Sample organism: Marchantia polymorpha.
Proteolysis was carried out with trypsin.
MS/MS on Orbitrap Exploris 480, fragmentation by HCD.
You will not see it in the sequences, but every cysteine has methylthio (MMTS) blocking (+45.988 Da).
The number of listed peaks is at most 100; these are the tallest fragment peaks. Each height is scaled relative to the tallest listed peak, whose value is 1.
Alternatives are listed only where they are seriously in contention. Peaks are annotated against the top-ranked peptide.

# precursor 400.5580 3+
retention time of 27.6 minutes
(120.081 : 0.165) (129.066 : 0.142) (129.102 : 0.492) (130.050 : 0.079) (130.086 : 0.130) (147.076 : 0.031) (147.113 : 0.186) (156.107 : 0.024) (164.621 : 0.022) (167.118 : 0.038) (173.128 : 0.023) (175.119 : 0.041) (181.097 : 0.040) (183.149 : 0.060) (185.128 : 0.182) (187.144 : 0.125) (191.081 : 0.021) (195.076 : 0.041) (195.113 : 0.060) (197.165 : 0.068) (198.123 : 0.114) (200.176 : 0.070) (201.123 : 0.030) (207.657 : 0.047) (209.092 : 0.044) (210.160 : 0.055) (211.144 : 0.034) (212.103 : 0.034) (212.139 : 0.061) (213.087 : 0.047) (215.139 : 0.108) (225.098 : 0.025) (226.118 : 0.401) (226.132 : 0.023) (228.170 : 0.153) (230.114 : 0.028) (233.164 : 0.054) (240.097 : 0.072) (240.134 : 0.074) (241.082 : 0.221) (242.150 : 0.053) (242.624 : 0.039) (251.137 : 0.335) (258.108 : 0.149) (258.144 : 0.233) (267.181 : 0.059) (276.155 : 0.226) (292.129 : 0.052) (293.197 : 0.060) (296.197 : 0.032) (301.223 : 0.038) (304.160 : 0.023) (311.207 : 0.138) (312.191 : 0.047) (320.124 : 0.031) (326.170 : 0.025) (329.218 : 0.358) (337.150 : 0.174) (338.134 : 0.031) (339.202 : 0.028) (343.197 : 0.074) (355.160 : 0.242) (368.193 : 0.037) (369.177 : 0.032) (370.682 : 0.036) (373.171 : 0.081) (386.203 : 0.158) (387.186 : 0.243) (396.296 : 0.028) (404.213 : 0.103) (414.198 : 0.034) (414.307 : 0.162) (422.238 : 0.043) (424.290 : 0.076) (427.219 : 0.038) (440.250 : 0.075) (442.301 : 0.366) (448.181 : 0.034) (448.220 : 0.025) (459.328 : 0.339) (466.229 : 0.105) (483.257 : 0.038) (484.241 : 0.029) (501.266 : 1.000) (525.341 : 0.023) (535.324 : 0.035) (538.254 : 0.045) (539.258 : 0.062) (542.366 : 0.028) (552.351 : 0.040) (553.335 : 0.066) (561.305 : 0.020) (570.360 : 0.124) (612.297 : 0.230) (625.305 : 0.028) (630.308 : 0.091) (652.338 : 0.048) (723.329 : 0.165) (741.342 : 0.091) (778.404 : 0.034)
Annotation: y(1) at 147.11, y(2) at 276.16, y(3) at 404.21, y(4) at 501.27, y(4)++ at 251.14, y(5) at 630.31, b(2) at 228.17, b(3) at 329.22, b(4) at 442.30, b(5) at 570.36, y(1)-H2O at 129.10, y(1)-NH3 at 130.09, y(2)-H2O at 258.14, y(3)-H2O at 386.20, y(3)-NH3 at 387.19, y(4)-H2O at 483.26, y(4)-NH3 at 484.24, y(4)-NH3++ at 242.62, y(5)-H2O at 612.30, y(6)-NH3 at 741.34, y(6)-H2O++ at 370.68, y(7)-H2O++ at 427.22, b(2)-H2O at 210.16, b(2)-NH3 at 211.14, b(3)-H2O at 311.21, b(3)-NH3 at 312.19, b(3)-H2O++ at 156.11, b(4)-H2O at 424.29, b(5)-H2O at 552.35, b(5)-NH3 at 553.34, a(2) at 200.18, a(3) at 301.22, a(4) at 414.31, a(5) at 542.37, int(VT-CO) at 173.13, int(TL-CO) at 187.14, int(PQ-CO) at 198.12, int(VT) at 201.12, int(TL) at 215.14, int(PQ) at 226.12, int(QE-CO) at 230.11, int(QE-H2O) at 240.10, int(LQ) at 242.15, int(QE) at 258.11, int(QEP-H2O) at 337.15, int(TLQ) at 343.20, int(QEP) at 355.16
Match: KVTLQEPQEK
How sure: confident
Close rivals: none
Molecular formula: C52H90N14O18
Theoretical neutral mass: 1198.6558 Da
Bond coverage: 8 of 9
Protein: Uncharacterized protein (AXG93_1823s1020, A0A176VWK6)
Residues: 1608-1617
Taxon: Marchantia polymorpha